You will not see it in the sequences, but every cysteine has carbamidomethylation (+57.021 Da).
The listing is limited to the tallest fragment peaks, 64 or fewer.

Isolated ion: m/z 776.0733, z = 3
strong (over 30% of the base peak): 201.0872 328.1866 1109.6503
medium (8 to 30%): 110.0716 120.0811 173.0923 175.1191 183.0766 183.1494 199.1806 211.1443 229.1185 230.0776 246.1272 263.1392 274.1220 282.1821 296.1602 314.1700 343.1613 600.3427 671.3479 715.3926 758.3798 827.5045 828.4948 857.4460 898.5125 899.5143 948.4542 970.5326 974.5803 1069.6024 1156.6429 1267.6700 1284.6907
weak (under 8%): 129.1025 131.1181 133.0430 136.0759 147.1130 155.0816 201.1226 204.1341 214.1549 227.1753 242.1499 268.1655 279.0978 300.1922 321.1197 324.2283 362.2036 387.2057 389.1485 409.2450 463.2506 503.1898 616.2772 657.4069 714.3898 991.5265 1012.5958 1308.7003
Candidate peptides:
* EAILCIDNLQSVLVSAHTSAGK - very strong
Mods: only the fixed ones
Molecular formula: C99H168N28O34S
Share of listed intensity explained: 41%
Cleavages seen: 13 of 21
Neutral mass: 2325.198 Da
Assignments: {"110.0716": "Imm-H", "129.1025": "y1-H2O+", "133.0430": "Imm-C(cam)", "147.1130": "y1+", "173.0923": "a2+", "183.0766": "b2-H2O+", "201.0872": "b2+", "204.1341": "y2+", "282.1821": "int SVL-H2O", "296.1602": "b3-H2O+", "300.1922": "int SVL", "314.1700": "b3+", "343.1613": "int IDN", "362.2036": "y4+", "387.2057": "int ILC", "389.1485": "int CID", "409.2450": "b4-H2O+", "463.2506": "y5+", "503.1898": "int CIDN", "671.3479": "y7+", "758.3798": "y8+", "857.4460": "y9+", "970.5326": "y10+", "1069.6024": "y11+", "1156.6429": "y12+", "1267.6700": "y13-NH3+", "1284.6907": "y13+"}

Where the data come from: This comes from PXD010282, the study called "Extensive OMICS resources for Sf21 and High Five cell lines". Species in the dataset: Spodoptera frugiperda and Trichoplusia ni. Sample details: strain: Sf21; material: cells; extract: tryptic peptides, high pH reversed-phase prefractionated; method: MaxQuant Andromeda peak list, HCD FTMS. Digestion protease: trypsin. These are deconvoluted peaks, so an ion of higher charge, the precursor included, can appear at its 1+ m/z.